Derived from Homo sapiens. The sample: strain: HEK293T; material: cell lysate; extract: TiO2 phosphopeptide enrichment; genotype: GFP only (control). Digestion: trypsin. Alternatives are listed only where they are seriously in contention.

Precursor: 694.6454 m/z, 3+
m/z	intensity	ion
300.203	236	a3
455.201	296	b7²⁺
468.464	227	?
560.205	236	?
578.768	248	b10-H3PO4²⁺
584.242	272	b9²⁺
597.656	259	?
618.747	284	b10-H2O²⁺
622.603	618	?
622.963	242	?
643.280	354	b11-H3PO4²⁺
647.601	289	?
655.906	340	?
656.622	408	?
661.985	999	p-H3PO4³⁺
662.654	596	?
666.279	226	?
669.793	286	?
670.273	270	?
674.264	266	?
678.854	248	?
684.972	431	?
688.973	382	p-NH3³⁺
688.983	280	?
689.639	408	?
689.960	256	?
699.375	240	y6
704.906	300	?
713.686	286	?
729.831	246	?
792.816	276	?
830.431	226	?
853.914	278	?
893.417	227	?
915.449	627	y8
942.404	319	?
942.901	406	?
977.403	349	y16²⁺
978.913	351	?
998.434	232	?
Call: KQAREES[+79.9663]EESEAEPVQR, strong
Modified residues: phosphorylation on S7; Elemental formula: C80H133N26O37P; Explained intensity: 32%; Cleavages seen: 4 of 16; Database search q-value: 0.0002; Measured neutral mass: 2080.914 Da; Order not fixed by the main ion series: Q2-S7, S10-E11, A12-R17